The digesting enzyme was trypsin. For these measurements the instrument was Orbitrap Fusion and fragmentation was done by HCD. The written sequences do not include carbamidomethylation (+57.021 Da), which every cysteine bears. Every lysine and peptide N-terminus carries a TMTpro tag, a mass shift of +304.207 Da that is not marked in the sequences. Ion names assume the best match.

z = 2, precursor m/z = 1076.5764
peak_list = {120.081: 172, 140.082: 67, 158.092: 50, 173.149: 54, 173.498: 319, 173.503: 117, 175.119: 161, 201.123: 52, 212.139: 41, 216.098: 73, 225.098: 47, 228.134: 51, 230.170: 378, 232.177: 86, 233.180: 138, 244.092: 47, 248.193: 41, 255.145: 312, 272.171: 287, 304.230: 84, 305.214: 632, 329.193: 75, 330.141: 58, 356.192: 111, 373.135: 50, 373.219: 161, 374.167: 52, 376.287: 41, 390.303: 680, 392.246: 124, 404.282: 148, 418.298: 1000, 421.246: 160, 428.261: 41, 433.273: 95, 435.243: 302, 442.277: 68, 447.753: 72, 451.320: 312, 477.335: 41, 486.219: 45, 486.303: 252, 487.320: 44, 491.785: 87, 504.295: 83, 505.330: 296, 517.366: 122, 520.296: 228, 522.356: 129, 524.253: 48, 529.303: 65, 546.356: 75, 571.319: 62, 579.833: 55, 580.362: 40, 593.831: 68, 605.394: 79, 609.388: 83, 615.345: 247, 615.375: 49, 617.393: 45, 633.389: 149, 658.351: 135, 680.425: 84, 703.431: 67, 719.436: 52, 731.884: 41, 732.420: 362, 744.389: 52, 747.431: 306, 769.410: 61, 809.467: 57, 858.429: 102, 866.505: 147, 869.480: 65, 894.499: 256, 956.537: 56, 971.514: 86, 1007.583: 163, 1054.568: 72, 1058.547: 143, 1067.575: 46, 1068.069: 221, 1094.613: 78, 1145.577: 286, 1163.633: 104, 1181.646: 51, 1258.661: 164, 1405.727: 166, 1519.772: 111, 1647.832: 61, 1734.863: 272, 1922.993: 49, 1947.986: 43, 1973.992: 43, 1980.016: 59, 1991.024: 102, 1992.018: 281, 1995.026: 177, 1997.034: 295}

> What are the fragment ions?
175.119 y1; 272.171 y2; 373.219 y3; 486.303 y4; 615.345 y5; 744.389 y6; 858.429 y7; 971.514 y8; 1058.547 y9; 1145.577 y10; 1258.661 y11; 1405.727 y12; 1519.772 y13; 1647.832 y14; 1734.863 y15; 418.298 b1; 505.330 b2; 633.389 b3; 747.431 b4; 894.499 b5; 1007.583 b6; 1094.613 b7; 1181.646 b8; 158.092 y1-NH3; 255.145 y2-NH3; 356.192 y3-NH3; 487.320 b2-H2O; 615.375 b3-H2O; 1163.633 b8-H2O; 390.303 a1; 477.335 a2; 605.394 a3; 719.436 a4; 866.505 a5; 1067.575 p-H2O^2+; 1068.069 p-NH3^2+; 201.123 int. LS; 216.098 int. SQ; 228.134 int. IN; 244.092 int. NE; 330.141 int. SQN; 373.135 int. NEE; 486.219 int. INEE; 120.081 imm. F; 305.214 intact tag

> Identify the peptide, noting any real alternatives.
ISQNFLSSINEEITPR (99%)

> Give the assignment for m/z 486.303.
At m/z 486.303: y4, corresponding to the last 4 residues (ITPR), charge 1+.

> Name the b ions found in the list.
b1, b2, b3, b4, b5, b6, b7 and b8.

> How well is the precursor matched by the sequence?
Since the calculated m/z is 1076.5821, the error works out to -5.3 ppm.

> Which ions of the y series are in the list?
y1, y2, y3, y4, y5, y6, y7, y8, y9, y10, y11, y12, y13, y14 and y15.